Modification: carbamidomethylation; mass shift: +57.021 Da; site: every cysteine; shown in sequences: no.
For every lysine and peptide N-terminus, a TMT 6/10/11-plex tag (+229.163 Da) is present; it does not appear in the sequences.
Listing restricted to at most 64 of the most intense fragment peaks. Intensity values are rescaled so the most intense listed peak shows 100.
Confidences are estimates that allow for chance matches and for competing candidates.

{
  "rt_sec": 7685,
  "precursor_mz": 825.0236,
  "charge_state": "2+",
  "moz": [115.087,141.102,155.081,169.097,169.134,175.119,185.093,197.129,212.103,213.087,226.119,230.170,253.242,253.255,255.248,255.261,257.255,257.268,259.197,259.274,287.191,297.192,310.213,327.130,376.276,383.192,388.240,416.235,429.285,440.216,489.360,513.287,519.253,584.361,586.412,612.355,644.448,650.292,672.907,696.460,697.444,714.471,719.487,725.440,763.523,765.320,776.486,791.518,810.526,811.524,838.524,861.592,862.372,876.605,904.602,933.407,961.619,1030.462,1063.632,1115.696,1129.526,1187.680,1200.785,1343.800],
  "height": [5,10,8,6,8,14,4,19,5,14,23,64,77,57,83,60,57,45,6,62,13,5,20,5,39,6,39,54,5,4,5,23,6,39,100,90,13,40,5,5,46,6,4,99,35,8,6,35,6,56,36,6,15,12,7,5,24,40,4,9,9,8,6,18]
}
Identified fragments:
y1	376.276
y2	489.360
y3	586.412
y4	714.471
y5	811.524
b1	287.191
b2	416.235
b3	513.287
b4	612.355
b5	725.440
b6	838.524
b8	1063.632
y4-18	696.460
y4-17	697.444
a1	259.197
a2	388.240
a4	584.361
a6	810.526
internal-PVL	310.213
whole tag	230.170
Match: GEPVLIPQPIK [high]
Modified residues: only the fixed ones | Chemical formula: C72[13C]8H135N15[15N]2O19 | Matched intensity: 46% | Protein's organism: Mytilus galloprovincialis | Measured neutral mass: 1648.033 Da | Stretches of unproven order: none
Likely interfering peptide: KGFIGPGIDVPAPDMGTGER (3+), giving y1 175.119, y5 519.253, b2 644.448, y6 650.292, y7 765.320, b3 791.518, y8 862.372, b4 904.602, y9 933.407, b5 961.619, y10 1030.462, b7 1115.696, y11 1129.526, b9 1343.800

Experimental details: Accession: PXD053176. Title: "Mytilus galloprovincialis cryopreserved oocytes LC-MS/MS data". The sample is from Mytilus galloprovincialis. Sample details: material: oocytes; multiplexed conditions: seawater control, DMSO 1.5 M, ethylene glycol 1.5 M, each cryoprotectant with flash freezing or monitored slow freezing; fraction: 6. Peptides were produced with trypsin as the protease. Run on LTQ Orbitrap Elite.